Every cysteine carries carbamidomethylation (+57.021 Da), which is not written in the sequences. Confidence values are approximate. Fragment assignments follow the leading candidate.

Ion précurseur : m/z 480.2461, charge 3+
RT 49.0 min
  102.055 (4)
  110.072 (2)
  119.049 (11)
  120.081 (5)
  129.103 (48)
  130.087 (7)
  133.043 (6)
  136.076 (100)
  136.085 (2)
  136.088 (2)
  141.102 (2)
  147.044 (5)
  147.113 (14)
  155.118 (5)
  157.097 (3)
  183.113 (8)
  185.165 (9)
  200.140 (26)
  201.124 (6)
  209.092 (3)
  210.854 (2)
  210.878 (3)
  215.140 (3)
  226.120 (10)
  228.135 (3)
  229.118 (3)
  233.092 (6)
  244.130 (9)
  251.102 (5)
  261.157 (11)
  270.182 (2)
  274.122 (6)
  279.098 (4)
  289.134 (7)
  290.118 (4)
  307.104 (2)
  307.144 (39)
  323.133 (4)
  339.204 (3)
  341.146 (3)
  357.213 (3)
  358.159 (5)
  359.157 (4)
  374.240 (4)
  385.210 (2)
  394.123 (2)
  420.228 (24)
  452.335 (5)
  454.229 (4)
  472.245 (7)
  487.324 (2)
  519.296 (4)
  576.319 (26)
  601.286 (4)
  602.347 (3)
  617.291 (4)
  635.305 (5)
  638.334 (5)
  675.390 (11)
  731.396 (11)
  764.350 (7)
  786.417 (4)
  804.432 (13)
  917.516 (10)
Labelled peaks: y1 (147.113); y2 (307.144); y3 (420.228); y4 (519.296); y5 (576.319); y6 (675.390); y7 (804.432); y8 (917.516); y11^2+ (638.334); b2 (279.098); b3 (394.123); b5 (635.305); b6 (764.350); y1-H2O (129.103); y1-NH3 (130.087); y2-H2O (289.134); y2-NH3 (290.118); y7-H2O (786.417); b5-H2O (617.291); a2 (251.102); internal-VG (157.097); internal-EV-CO (201.124); internal-EV (229.118); internal-DK (244.130); internal-GVI (270.182); internal-IC (274.122); internal-DKI (357.213); internal-DDK (359.157); internal-EVGV (385.210); Imm-E (102.055); Imm-C(cam) (133.043); Imm-Y (136.076)
Rank 1: YDDKIEVGVICK
Conf.: 0.99
Formula: C63H103N15O21S; Precursor error: -0.6 ppm; Share of listed intensity explained: 69%; Protein: GTP cyclohydrolase 1 type 2 homolog (CD630_06720, Q189L6); Residues: 123-134; Species: Clostridioides difficile; Measured neutral mass: 1437.716 Da; Residues the ladder does not order: none

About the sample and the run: Species of origin: Clostridioides difficile 630. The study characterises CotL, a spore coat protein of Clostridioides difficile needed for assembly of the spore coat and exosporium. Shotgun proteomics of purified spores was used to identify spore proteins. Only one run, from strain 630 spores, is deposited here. The sample: strain: 630; material: spores; extract: total spore proteins, urea 8 M. The proteins had been digested by trypsin. The instrument was Q Exactive HF, and the fragmentation method was HCD.